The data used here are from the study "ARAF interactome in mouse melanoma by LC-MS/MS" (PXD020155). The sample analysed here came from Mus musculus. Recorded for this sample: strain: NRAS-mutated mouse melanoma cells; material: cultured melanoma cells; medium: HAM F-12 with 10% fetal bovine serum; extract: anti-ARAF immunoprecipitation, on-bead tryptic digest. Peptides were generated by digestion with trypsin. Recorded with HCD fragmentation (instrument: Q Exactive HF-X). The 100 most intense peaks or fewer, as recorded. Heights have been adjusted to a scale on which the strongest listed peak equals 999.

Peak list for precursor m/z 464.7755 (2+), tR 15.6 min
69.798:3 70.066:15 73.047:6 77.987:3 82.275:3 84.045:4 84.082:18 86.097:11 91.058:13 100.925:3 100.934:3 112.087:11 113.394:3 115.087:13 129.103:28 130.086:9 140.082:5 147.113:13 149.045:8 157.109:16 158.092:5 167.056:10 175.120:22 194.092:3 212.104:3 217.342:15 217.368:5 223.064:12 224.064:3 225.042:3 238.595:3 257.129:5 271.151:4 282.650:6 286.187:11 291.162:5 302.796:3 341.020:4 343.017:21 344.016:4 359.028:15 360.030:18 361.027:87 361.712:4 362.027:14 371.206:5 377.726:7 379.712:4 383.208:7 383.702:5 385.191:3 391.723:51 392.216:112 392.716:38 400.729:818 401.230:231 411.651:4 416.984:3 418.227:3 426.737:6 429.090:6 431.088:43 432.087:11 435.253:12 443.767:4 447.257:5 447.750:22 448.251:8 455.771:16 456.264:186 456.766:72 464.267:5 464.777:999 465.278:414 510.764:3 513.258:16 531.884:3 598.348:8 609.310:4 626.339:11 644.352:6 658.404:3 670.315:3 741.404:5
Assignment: RNNQIRK
Certainty: highly likely, 95%
Runners-up: nothing close
Mods: none; Molecular formula: C37H69N17O11; Monoisotopic mass: 927.5362 Da; Mass error: +0.2 ppm; Backbone bonds with an ion: 5 of 6; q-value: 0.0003
Peak assignments:
  84.045 immonium Q-NH3
  84.082 immonium K-NH3
  86.097 immonium L/I
  112.087 immonium R-NH3
  129.103 y1-H2O
  130.086 y1-NH3
  147.113 y1
  257.129 b4++
  271.151 b2
  286.187 y2-NH3
  383.208 b6-NH3++
  385.191 b3
  391.723 b6++
  455.771 precursor-H2O++
  456.264 precursor-NH3++
  456.766 precursor-NH3++ isotope
  464.777 precursor++
  465.278 precursor++ isotope
  513.258 b4
  609.310 b5-NH3
  626.339 b5
  658.404 y5